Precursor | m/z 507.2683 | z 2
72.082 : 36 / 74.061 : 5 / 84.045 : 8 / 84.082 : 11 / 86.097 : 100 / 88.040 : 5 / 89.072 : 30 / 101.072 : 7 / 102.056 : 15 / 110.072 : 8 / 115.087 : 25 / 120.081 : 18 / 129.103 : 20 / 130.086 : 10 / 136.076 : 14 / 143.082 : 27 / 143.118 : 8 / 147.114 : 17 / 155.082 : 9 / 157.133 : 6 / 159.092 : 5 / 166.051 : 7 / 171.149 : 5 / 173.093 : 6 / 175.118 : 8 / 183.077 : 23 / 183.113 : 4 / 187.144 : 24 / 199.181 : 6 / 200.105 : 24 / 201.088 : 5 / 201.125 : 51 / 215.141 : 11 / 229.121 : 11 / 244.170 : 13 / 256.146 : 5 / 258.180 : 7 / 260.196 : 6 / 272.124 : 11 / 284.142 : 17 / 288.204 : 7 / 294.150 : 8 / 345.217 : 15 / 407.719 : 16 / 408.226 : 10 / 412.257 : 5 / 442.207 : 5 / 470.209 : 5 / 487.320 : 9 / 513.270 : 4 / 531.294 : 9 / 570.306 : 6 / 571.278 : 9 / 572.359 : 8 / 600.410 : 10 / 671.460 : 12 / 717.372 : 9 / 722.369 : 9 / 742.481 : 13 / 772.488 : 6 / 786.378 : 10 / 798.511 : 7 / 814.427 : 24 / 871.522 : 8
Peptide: AQPWWTPK
Match confidence: confident, 99%
Alternative assignments: none in contention
PTMs: none; Intensity explained: 26%; Bond coverage: 6 of 7; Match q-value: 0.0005; From protein: Aspartyl/asparaginyl beta-hydroxylase (ASPH, Q12797); Taxon: Homo sapiens; Neutral mass: 1012.522 Da; Order not fixed by the main ion series: A1-Q2
Peaks accounted for:
72.082 : 36 <none> / 74.061 : 5 <T immonium> / 84.045 : 8 <Q-NH3 immonium> / 84.082 : 11 <K-NH3 immonium> / 86.097 : 100 <none> / 88.040 : 5 <none> / 89.072 : 30 <none> / 101.072 : 7 <Q immonium> / 102.056 : 15 <none> / 110.072 : 8 <none> / 115.087 : 25 <none> / 120.081 : 18 <none> / 129.103 : 20 <y1-H2O> / 130.086 : 10 <y1-NH3> / 136.076 : 14 <none> / 143.082 : 27 <none> / 143.118 : 8 <none> / 147.114 : 17 <y1> / 155.082 : 9 <none> / 157.133 : 6 <none> / 159.092 : 5 <W immonium> / 166.051 : 7 <none> / 171.149 : 5 <none> / 173.093 : 6 <none> / 175.118 : 8 <none> / 183.077 : 23 <b2-NH3> / 183.113 : 4 <none> / 187.144 : 24 <none> / 199.181 : 6 <none> / 200.105 : 24 <b2> / 201.088 : 5 <none> / 201.125 : 51 <none> / 215.141 : 11 <none> / 229.121 : 11 <none> / 244.170 : 13 <y2> / 256.146 : 5 <none> / 258.180 : 7 <none> / 260.196 : 6 <none> / 272.124 : 11 <none> / 284.142 : 17 <none> / 288.204 : 7 <none> / 294.150 : 8 <none> / 345.217 : 15 <y3> / 407.719 : 16 <y6++> / 408.226 : 10 <none> / 412.257 : 5 <none> / 442.207 : 5 <none> / 470.209 : 5 <none> / 487.320 : 9 <none> / 513.270 : 4 <none> / 531.294 : 9 <y4> / 570.306 : 6 <none> / 571.278 : 9 <none> / 572.359 : 8 <none> / 600.410 : 10 <none> / 671.460 : 12 <none> / 717.372 : 9 <y5> / 722.369 : 9 <none> / 742.481 : 13 <none> / 772.488 : 6 <none> / 786.378 : 10 <none> / 798.511 : 7 <none> / 814.427 : 24 <y6> / 871.522 : 8 <none>

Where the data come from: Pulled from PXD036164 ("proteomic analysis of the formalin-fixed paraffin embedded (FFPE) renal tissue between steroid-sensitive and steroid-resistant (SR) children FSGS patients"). Sample source (organism): Homo sapiens. Sample conditions: material: kidney biopsy, formalin-fixed paraffin-embedded; clinical group: focal segmental glomerulosclerosis (children). Protease: trypsin. Setup: Q Exactive HF, HCD.